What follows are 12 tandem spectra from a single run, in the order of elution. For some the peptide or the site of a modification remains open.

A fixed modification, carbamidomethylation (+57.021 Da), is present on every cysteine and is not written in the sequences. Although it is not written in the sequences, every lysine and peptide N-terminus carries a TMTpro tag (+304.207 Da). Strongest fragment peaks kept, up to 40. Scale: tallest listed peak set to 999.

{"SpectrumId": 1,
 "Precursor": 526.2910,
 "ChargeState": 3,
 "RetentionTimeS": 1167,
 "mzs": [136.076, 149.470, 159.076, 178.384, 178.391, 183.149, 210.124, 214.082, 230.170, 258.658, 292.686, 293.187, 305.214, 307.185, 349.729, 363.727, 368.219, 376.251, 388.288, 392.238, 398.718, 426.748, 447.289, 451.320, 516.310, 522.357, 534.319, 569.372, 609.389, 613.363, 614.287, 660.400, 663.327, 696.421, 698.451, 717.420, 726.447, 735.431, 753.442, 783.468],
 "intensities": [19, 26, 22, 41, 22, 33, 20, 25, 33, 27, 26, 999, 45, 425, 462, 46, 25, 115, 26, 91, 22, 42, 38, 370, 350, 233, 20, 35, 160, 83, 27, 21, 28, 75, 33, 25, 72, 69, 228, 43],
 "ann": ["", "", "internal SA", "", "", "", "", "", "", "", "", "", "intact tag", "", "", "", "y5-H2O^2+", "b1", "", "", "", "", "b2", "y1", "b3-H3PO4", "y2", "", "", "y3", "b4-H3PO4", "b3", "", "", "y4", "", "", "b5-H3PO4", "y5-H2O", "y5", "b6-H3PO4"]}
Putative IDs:
1. AAS[+79.9663]PLGSSAK (prob. 99%)

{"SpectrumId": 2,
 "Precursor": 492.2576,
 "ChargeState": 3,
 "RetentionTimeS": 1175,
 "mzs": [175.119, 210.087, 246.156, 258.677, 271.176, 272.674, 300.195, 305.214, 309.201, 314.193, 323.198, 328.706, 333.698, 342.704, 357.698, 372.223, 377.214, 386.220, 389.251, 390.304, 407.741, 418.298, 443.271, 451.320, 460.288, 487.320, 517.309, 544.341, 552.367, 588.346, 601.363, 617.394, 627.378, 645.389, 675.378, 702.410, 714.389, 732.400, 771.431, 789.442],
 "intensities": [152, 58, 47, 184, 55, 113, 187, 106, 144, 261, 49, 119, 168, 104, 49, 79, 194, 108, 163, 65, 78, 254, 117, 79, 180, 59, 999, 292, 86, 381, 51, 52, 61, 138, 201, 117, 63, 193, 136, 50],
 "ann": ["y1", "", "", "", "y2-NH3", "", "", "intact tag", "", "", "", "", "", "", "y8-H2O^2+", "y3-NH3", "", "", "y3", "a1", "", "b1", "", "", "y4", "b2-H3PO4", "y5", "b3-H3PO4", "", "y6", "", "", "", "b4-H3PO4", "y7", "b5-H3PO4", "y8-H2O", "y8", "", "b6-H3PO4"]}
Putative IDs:
1. LS[+79.9663]GTGSAGATIR (prob. 98%)

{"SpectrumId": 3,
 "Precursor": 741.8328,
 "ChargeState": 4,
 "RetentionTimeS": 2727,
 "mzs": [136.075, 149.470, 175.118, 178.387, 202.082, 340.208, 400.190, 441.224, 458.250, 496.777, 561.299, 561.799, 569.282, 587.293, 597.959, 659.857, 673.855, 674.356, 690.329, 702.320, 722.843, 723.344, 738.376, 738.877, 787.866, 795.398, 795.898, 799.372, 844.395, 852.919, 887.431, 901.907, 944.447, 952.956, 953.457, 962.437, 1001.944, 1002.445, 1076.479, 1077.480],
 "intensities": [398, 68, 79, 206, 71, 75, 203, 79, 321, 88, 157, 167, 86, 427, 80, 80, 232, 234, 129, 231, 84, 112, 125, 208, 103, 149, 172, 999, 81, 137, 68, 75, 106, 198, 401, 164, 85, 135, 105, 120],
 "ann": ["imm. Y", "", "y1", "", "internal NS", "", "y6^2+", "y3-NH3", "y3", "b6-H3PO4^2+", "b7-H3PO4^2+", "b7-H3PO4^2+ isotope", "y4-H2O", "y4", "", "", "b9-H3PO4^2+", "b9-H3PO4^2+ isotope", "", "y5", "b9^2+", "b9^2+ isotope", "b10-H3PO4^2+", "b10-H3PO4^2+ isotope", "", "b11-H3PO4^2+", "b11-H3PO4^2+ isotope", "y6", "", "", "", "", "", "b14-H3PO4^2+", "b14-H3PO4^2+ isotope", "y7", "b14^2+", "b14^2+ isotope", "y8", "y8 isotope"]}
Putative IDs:
1. S[+79.9663]FSVEREPQENNSNYPDEPWR (prob. 80%)
2. SFS[+79.9663]VEREPQENNSNYPDEPWR (prob. 20%)
The fragments leave the site open.

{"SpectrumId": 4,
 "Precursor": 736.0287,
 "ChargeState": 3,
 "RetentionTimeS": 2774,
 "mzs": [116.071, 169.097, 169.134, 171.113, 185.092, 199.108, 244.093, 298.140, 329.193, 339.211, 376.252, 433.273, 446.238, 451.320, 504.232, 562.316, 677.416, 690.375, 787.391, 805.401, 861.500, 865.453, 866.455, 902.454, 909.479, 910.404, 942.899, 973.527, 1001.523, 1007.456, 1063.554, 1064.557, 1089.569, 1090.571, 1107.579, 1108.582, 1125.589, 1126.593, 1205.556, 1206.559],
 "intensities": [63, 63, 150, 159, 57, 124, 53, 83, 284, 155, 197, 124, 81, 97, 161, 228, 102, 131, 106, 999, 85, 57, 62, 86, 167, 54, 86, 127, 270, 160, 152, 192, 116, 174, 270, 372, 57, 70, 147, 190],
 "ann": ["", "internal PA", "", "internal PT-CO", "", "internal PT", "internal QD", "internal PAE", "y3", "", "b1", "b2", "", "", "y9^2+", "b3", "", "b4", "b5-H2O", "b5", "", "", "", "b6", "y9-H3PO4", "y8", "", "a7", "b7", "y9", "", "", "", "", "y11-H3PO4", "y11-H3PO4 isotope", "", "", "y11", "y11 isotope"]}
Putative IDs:
1. AGEQDPVPTPAELTS[+79.9663]PGR (prob. 90%)
2. AGEQDPVPTPAELT[+79.9663]SPGR (prob. 10%)
The fragments leave the site open.

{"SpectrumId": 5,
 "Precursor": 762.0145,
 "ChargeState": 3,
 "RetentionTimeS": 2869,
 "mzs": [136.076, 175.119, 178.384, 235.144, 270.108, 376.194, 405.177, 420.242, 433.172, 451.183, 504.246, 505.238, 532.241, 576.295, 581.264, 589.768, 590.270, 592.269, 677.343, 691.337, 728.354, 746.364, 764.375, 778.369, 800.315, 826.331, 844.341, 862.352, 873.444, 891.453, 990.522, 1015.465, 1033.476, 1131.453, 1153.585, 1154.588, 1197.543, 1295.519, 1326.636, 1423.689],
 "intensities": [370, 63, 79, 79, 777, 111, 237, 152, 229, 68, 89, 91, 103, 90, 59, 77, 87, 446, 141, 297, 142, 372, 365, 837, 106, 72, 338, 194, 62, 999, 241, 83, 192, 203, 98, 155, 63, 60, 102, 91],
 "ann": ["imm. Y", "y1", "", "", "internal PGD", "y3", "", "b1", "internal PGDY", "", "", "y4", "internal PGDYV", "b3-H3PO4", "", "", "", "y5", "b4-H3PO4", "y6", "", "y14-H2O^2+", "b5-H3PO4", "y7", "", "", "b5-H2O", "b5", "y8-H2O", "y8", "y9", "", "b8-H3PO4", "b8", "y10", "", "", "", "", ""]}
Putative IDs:
1. DSS[+79.9663]TSPGDYVLSVSENSR (prob. 40%)
2. DS[+79.9663]STSPGDYVLSVSENSR (prob. 40%)
3. DSSTS[+79.9663]PGDYVLSVSENSR (prob. 15%)
The fragments leave the site open.

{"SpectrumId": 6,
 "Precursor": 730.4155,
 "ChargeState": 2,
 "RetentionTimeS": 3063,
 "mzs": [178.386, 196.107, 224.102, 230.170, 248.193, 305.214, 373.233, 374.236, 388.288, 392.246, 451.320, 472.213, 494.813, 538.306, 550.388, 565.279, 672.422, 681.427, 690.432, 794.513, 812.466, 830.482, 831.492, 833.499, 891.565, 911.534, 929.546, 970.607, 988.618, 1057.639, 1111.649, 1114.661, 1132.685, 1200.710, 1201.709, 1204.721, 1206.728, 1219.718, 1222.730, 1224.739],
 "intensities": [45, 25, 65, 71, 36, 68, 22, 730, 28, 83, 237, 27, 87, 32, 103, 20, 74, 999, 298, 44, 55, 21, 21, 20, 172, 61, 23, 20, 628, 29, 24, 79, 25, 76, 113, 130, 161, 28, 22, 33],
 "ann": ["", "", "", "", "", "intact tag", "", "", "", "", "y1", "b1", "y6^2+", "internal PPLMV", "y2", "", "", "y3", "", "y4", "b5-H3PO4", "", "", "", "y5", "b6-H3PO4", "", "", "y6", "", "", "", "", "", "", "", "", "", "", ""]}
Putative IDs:
1. S[+79.9663]PPLMVK (prob. 99%)

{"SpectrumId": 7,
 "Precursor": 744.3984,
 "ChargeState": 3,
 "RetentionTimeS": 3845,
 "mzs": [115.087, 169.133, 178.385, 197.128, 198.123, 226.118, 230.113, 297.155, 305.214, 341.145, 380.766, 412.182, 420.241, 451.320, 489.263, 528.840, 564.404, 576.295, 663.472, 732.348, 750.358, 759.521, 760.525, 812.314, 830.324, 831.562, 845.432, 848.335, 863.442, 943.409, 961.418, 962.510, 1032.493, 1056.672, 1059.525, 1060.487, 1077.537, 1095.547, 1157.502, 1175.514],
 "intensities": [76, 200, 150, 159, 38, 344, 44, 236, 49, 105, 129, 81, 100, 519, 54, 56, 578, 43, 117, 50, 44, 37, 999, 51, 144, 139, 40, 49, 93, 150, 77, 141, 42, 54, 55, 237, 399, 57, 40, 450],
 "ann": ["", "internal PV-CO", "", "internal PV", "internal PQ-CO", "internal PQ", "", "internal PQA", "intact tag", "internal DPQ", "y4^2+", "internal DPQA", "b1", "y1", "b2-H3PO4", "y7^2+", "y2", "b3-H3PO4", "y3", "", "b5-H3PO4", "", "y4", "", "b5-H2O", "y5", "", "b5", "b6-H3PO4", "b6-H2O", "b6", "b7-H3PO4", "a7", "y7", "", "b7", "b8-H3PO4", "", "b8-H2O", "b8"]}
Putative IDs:
1. DS[+79.9663]SSSLVDPQAPVIK (prob. 60%)
2. DSS[+79.9663]SSLVDPQAPVIK (prob. 35%)
3. DSSS[+79.9663]SLVDPQAPVIK (prob. 5%)
The fragments leave the site open.

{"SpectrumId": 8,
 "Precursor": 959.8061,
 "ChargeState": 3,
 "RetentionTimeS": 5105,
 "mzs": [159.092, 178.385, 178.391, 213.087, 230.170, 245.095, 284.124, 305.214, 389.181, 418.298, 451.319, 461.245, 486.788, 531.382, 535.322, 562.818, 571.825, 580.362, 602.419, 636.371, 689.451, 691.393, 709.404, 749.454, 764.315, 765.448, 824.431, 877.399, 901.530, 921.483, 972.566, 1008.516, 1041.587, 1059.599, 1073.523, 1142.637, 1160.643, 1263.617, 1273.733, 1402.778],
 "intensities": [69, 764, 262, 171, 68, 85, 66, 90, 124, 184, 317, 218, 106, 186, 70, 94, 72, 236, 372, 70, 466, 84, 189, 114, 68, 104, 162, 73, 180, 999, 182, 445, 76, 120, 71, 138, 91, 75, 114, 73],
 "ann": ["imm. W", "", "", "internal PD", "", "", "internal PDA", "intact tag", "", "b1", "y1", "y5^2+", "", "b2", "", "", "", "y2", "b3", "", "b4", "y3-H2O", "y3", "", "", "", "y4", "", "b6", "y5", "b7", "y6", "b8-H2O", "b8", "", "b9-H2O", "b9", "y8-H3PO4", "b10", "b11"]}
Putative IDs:
1. LLASPDASTLENS[+79.9663]WSPDEEK (prob. 85%)
2. LLASPDASTLENSWS[+79.9663]PDEEK (prob. 15%)
The fragments leave the site open.

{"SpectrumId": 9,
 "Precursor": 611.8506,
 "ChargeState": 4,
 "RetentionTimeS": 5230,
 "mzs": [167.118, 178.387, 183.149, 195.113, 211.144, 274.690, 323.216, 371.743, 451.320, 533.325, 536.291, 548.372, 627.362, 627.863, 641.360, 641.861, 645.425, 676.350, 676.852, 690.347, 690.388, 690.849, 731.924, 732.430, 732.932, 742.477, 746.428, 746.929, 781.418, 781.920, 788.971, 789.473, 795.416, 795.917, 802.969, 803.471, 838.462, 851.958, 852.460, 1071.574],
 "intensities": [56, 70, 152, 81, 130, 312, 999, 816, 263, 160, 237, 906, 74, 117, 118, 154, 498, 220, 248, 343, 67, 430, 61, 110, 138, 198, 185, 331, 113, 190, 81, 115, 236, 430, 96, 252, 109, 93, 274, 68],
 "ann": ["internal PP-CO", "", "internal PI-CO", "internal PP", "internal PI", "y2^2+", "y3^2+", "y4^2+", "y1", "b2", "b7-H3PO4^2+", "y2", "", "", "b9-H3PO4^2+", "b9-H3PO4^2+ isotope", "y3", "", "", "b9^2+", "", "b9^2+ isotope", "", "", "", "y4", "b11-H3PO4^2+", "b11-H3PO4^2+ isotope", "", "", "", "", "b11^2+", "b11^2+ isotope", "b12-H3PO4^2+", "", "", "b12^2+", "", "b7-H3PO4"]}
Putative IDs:
1. LDERPSS[+79.9663]PIPLLPPPK (prob. 80%)
2. LDERPS[+79.9663]SPIPLLPPPK (prob. 15%)
The fragments leave the site open.

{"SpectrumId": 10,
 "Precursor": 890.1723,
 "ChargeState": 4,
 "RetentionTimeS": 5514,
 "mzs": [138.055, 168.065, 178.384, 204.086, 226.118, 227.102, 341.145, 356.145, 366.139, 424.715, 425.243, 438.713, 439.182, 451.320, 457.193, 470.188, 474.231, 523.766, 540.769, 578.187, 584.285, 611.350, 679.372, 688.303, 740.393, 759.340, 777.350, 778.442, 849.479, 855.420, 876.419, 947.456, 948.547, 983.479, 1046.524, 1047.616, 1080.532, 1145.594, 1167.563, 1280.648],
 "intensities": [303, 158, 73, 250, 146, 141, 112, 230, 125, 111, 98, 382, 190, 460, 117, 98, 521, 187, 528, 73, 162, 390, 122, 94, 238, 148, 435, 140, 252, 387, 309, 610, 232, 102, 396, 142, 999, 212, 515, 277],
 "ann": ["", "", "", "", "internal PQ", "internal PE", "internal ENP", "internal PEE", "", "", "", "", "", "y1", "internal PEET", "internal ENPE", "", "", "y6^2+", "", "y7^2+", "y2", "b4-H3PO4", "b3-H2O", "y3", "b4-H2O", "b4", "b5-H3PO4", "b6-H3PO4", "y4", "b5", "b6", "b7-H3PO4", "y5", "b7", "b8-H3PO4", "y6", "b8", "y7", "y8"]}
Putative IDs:
1. S[+79.9663]FSAVAVVSSCENPEETVLSPQDECK (prob. 90%)
2. SFS[+79.9663]AVAVVSSCENPEETVLSPQDECK (prob. 5%)
The fragments leave the site open.

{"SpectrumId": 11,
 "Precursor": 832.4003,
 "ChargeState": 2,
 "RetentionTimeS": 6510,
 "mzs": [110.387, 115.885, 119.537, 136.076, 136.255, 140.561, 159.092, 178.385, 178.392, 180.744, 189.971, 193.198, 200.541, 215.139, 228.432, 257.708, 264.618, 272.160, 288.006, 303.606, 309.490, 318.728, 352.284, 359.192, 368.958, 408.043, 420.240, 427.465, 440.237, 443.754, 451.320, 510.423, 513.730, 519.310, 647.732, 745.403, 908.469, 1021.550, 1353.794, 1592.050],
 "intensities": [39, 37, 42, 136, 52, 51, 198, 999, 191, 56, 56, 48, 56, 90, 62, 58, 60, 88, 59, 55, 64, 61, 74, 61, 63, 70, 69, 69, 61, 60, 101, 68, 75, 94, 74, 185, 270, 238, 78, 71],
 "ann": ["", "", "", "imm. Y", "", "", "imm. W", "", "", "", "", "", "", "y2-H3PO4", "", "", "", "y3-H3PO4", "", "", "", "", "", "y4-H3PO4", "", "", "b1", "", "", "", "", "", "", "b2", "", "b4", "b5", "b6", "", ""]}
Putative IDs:
1. DVPEYLWSGT[+79.9663]L (prob. 50%)
2. DVPEYLWS[+79.9663]GTL (prob. 45%)
The fragments leave the site open.

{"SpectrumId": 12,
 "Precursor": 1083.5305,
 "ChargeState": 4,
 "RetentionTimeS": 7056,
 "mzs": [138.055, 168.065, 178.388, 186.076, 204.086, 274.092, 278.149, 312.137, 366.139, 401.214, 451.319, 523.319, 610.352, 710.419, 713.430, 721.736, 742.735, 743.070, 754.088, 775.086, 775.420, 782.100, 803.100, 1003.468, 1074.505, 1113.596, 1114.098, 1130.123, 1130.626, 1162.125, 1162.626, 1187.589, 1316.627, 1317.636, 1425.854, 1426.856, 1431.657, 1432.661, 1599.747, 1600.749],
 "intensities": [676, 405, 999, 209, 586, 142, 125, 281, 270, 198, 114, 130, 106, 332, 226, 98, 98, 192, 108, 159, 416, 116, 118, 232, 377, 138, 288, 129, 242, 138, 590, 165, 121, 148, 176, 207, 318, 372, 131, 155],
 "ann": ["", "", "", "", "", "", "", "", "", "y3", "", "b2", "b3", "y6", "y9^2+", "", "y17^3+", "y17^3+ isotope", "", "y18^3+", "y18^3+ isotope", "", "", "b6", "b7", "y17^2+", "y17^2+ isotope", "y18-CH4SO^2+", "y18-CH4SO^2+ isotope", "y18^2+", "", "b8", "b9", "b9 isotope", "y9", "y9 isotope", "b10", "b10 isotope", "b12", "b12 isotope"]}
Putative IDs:
1. AFSYDDALEDPAPMT[+79.9663]PPPSDM[+15.9949]GSIPWKPVIPER (prob. 85%)

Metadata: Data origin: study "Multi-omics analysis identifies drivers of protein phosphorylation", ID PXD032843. Sample species: Mus musculus. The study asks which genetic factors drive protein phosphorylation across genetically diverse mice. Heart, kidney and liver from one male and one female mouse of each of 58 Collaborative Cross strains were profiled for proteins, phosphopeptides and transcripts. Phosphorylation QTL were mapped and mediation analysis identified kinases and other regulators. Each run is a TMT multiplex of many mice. Sample conditions: strain: Collaborative Cross strains (mixed in multiplex); material: kidney; treatment: fasted 6 hours; extract: Fe-NTA phosphopeptide enrichment; multiplexed samples: male and female mice of 58 Collaborative Cross strains plus pooled reference. The protein sample was treated with trypsin for digestion. The data were collected using HCD fragmentation.